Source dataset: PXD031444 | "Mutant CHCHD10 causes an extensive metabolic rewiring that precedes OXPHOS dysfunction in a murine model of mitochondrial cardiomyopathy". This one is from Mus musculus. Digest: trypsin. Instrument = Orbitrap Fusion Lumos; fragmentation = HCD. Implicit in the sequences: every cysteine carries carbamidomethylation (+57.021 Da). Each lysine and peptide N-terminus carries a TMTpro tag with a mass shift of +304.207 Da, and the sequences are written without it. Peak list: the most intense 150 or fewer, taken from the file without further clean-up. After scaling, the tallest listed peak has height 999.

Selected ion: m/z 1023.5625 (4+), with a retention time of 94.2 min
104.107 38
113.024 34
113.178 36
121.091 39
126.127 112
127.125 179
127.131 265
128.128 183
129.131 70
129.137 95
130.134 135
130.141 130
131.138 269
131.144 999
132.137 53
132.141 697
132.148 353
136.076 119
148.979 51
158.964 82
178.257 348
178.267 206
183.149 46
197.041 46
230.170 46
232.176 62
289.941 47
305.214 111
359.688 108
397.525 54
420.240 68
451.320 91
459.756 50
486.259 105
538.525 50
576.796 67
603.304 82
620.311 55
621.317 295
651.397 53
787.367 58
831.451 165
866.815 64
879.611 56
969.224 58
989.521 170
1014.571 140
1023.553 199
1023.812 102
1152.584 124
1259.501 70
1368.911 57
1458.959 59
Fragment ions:
451.320	y(1) +K
866.815	y(13)^3+
420.240	b(1) +D
621.317	b(4) +GGS
831.451	b(6) +PI
989.521	b(8) +TG
1152.584	b(9) +Y
603.304	b(4)-18
1023.553	prec^4+
136.076	Imm-Y
305.214	tag ion
126.127	tag reporter
127.125	tag reporter
127.131	tag reporter
128.128	tag reporter
129.131	tag reporter
129.137	tag reporter
130.134	tag reporter
130.141	tag reporter
131.138	tag reporter
131.144	tag reporter
132.137	tag reporter
132.141	tag reporter
132.148	tag reporter
1023.812	prec^4+ isotope
Proposed peptides:
1. DGGSPITGYLVEYQEEGDKDWIKFK (90%)
Modified residues: only the fixed ones
Theoretical neutral mass: 4090.2045 Da
Precursor error: +4.0 ppm
Bonds covered: 7 of 24
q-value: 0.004
Observed mass: 4090.221 Da
Order taken from the database: G2-S4, P5-I6, T7-G8, L10-E12, Y13-F24